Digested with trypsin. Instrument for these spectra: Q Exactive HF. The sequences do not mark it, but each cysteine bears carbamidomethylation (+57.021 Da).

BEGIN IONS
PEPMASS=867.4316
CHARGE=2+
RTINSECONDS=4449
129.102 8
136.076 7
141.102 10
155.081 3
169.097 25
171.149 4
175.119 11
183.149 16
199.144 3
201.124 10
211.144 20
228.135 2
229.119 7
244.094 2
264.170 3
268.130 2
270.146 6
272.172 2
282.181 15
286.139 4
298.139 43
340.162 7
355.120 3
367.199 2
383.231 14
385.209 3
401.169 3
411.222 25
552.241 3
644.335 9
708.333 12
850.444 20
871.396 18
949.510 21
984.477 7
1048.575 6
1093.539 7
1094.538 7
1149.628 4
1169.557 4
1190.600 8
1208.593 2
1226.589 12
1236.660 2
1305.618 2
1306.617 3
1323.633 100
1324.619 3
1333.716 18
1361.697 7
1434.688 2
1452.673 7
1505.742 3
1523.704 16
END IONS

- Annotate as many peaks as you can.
  136.076 (Y immonium); 141.102 (int(PA-CO)); 155.081 (int(PG)); 169.097 (int(PA)); 183.149 (a2); 211.144 (b2); 264.170 (b3-H2O); 282.181 (b3); 298.139 (int(PAE)); 340.162 (int(PGGQ)); 383.231 (a4); 411.222 (b4); 552.241 (y4); 708.333 (y6); 871.396 (y7); 984.477 (y8); 1169.557 (y10); 1226.589 (y11); 1305.618 (y12-H2O); 1306.617 (y12-H2O iso1); 1323.633 (y12); 1452.673 (y13); 1523.704 (y14)

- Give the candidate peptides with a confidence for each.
  #1 LPAEPGGQIYGVRFDD, almost certain, 99%

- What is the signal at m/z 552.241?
  The peak at m/z 552.241 is the ion y4, which here means the last 4 residues (RFDD), charge 1+.

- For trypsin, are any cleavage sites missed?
  1 missed: after R13.

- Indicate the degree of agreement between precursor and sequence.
  From the calculated m/z, 867.4283, an error of +3.8 ppm follows.